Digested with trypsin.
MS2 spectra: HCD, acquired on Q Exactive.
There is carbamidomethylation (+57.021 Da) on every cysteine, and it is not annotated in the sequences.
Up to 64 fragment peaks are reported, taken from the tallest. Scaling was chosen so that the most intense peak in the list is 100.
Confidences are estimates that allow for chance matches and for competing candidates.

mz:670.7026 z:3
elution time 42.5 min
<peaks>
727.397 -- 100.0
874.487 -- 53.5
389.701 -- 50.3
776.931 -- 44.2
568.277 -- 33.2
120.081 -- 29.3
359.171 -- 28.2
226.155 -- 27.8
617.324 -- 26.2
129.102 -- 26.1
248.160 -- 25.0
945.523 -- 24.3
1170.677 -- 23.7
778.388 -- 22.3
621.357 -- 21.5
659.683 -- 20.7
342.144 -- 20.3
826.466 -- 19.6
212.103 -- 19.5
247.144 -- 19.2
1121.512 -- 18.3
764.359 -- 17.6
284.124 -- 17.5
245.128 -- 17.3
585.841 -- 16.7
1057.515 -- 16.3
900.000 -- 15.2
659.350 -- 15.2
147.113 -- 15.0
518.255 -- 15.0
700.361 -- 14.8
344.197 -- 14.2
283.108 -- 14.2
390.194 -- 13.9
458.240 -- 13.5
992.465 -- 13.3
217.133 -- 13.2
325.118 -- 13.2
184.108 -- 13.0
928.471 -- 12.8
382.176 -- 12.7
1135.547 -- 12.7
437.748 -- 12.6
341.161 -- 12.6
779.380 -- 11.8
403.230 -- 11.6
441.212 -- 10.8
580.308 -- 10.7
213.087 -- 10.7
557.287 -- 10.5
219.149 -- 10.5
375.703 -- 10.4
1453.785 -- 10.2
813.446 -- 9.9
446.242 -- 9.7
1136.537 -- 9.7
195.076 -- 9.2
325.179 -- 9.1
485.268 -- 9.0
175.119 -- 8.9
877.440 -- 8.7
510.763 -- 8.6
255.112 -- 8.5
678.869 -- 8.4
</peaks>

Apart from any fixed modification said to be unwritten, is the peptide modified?
No, none.

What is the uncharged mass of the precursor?
The value is 2009.086 Da, the product of (m/z − 1.00728) and 3.

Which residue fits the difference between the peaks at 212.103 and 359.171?
Peak-to-peak difference 147.068; matches phenylalanine (F), residue mass 147.068.

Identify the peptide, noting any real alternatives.
1. NPFVVPDAPKAPEVTTVTK (very strong, 99%)

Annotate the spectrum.
- 147.113: y1
- 248.160: y2
- 874.487: y8
- 437.748: y8^2
- 945.523: y9
- 1170.677: y11
- 585.841: y11^2
- 621.357: y12^2
- 678.869: y13^2
- 1453.785: y14
- 727.397: y14^2
- 776.931: y15^2
- 826.466: y16^2
- 900.000: y17^2
- 212.103: b2
- 359.171: b3
- 458.240: b4
- 129.102: y1-18
- 195.076: b2-17
- 341.161: b3-18
- 342.144: b3-17
- 441.212: b4-17
- 184.108: a2
- 213.087: int. PD
- 217.133: int. PF-28
- 219.149: int. FV-28
- 226.155: int. PK
- 245.128: int. PF
- 247.144: int. FV
- 284.124: int. PDA
- 344.197: int. PFV
- 580.308: int. PDAPKA
- 120.081: F immonium
Likely also present: HRLQNEIEDLM(+15.99)VDVER [z=3] - y1 175.119, y3 403.230, y4 518.255, y5 617.324, y6 764.359, y7 877.440, y8 992.465, y9 1121.512, b9 1135.547